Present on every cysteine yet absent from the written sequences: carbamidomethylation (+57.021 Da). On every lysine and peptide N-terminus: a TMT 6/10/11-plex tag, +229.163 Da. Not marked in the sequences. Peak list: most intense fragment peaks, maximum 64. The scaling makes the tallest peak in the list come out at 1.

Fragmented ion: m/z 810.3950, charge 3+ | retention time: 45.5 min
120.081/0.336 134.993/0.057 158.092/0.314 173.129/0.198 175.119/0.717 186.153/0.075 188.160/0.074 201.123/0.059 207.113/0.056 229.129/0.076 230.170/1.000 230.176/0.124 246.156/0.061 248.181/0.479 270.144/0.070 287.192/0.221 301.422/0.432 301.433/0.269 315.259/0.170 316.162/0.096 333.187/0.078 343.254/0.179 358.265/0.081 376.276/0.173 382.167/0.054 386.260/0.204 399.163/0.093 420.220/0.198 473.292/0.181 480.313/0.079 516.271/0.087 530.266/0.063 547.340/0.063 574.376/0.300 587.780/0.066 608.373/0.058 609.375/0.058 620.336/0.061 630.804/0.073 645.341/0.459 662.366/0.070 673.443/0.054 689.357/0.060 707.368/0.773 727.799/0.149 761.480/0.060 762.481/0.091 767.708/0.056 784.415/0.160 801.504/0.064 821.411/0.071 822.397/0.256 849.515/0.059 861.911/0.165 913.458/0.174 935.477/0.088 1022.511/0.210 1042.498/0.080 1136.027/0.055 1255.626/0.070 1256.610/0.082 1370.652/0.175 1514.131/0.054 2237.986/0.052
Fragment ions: tag ion (230.170), y7 (707.368), y1 (175.119), b5 (645.341), F immonium (120.081), y1-17 (158.092), y8 (822.397), b1 (287.192), y10 (1022.511), b2 (386.260), int. SL-28 (173.129), y4 (420.220), b3 (473.292), y13 (1370.652), b7-17 (913.458), b14^2+ (861.911), b6-17 (784.415), y3-17 (316.162), y9 (935.477), y12 (1256.610), a2 (358.265), b8-17 (1042.498), y3 (333.187), y2-17 (229.129), b10^2+ (630.804), b8^2+ (530.266), y2 (246.156), y6 (620.336), y7-18 (689.357), int. SL (201.123)
Top hit: GVSGDREENSFSLN[Deamidated]SSISSAR
Est. probability: 0.99
Modified residues: deamidation on N14; Elemental formula: C96[13C]4H162N29[15N]O40; Mass error: -1.5 ppm; Share of listed intensity explained: 63%; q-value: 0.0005; Protein match: Microtubule-associated protein 2 (Map2, P20357); Species: Mus musculus; Neutral mass: 2428.163 Da

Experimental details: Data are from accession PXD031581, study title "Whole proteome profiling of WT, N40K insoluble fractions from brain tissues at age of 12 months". The biological material was derived from Mus musculus. Experimental condition: run type: fraction series; material: hippocampus; time: 12 months of age; extract: RIPA-insoluble fraction (8 M urea, 2% SDS); tmt mix: wild type and N40K transgenic; fraction: 29. Digestion protease: trypsin. The spectra come from Q Exactive HF, and fragmentation was by HCD.